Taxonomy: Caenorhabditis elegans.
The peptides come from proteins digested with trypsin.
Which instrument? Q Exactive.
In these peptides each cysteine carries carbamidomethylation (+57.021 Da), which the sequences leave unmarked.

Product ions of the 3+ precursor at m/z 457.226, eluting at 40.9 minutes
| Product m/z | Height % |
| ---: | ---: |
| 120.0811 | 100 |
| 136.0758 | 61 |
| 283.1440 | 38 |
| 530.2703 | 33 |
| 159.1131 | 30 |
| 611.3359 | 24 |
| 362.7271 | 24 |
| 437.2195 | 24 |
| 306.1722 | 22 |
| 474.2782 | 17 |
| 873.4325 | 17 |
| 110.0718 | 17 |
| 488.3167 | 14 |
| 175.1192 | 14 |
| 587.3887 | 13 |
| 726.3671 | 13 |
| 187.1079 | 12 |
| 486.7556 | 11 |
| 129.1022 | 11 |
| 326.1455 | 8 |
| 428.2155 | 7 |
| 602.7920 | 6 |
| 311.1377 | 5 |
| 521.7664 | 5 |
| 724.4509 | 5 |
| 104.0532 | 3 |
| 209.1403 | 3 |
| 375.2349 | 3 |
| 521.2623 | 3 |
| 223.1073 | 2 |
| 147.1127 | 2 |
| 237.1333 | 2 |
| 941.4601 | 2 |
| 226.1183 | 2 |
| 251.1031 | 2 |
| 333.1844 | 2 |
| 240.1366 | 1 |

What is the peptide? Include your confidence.
1. FYSVFDHGNKR | 99%

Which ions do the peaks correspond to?
110.07 (imm. H), 120.08 (imm. F), 136.08 (imm. Y), 159.11 (internal-SV-CO), 175.12 (y1), 187.11 (internal-SV), 223.11 (internal-YS-CO), 251.10 (internal-YS), 283.14 (a2), 306.17 (y5 2+), 311.14 (b2), 428.22 (y7-H2O 2+), 437.22 (y7 2+), 474.28 (y4), 486.76 (y8 2+), 521.26 (y9-H2O 2+), 530.27 (y9 2+), 602.79 (y10-H2O 2+), 611.34 (y5), 726.37 (y6), 873.43 (y7)